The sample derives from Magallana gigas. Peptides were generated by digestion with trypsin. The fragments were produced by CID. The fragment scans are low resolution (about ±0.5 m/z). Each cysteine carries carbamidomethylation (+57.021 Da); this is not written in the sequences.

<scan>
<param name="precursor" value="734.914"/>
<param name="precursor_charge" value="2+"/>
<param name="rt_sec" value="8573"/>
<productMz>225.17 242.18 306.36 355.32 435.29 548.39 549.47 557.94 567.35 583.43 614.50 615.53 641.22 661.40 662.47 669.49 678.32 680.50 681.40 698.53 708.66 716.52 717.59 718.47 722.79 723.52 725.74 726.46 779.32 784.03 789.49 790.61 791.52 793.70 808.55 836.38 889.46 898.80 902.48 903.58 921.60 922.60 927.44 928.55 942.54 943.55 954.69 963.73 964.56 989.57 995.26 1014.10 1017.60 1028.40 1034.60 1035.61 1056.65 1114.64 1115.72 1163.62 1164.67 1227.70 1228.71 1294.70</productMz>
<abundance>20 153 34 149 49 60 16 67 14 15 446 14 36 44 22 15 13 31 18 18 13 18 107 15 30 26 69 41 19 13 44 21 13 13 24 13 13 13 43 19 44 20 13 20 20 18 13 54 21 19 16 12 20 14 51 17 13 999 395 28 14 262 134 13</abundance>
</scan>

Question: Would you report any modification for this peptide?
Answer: No modification to report.

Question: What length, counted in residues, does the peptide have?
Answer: 12 amino acid residues.

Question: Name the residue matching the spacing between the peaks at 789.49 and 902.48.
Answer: The gap comes to 112.99. The residue that fits is leucine or isoleucine (L/I), residue mass 113.08.

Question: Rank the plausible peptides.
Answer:
* LQLPDLQILEMR | 99%

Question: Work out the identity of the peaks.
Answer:
| m/z | ion |
|---|---|
| 242.18 | b2+ |
| 306.36 | y2+ |
| 355.32 | b3+ |
| 548.39 | y4+ |
| 549.47 | y4+ isotope |
| 557.94 | y9++ |
| 614.50 | y10++ |
| 661.40 | y5+ |
| 680.50 | b6+ |
| 789.49 | y6+ |
| 808.55 | b7+ |
| 902.48 | y7+ |
| 921.60 | b8+ |
| 922.60 | b8+ isotope |
| 1034.60 | b9+ |
| 1035.61 | b9+ isotope |
| 1114.64 | y9+ |
| 1115.72 | y9+ isotope |
| 1163.62 | b10+ |
| 1164.67 | b10+ isotope |
| 1227.70 | y10+ |
| 1228.71 | y10+ isotope |

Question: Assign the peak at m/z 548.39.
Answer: Peak m/z 548.39 -> y4+: the last 4 residues (LEMR), charge 1+.

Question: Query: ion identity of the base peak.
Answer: m/z 1114.64 is assigned as y9+, that is, the last 9 residues (PDLQILEMR), charge 1+.

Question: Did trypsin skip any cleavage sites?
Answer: No, none.